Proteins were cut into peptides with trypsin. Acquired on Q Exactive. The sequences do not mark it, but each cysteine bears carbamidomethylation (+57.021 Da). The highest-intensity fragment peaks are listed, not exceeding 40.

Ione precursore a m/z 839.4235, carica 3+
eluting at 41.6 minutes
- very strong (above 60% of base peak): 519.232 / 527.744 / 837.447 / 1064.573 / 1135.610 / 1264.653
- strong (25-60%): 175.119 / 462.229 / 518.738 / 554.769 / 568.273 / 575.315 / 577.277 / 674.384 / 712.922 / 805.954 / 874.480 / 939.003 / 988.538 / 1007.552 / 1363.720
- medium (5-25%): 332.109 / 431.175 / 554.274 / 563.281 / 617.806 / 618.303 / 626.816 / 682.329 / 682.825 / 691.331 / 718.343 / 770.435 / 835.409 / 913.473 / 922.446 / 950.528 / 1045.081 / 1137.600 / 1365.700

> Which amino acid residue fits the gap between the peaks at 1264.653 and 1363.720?
A gap of 99.067 fits valine (V), residue mass 99.068.

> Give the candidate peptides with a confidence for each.
QSVKTEHEDVVEAGGLYVLGTER
ID confidence: 99%
Could also be: none

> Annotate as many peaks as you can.
175.119,y(1)
462.229,y(4)
518.738,b(9)-18(2+)
519.232,b(9)-17(2+)
527.744,b(9)(2+)
568.273,b(10)-18(2+)
575.315,y(5)
577.277,b(10)(2+)
617.806,b(11)-18(2+)
618.303,b(11)-17(2+)
626.816,b(11)(2+)
674.384,y(6)
682.329,b(12)-18(2+)
682.825,b(12)-17(2+)
691.331,b(12)(2+)
718.343,b(13)-17(2+)
837.447,y(7)
950.528,y(8)
1007.552,y(9)
1064.573,y(10)
1135.610,y(11)
1264.653,y(12)
1363.720,y(13)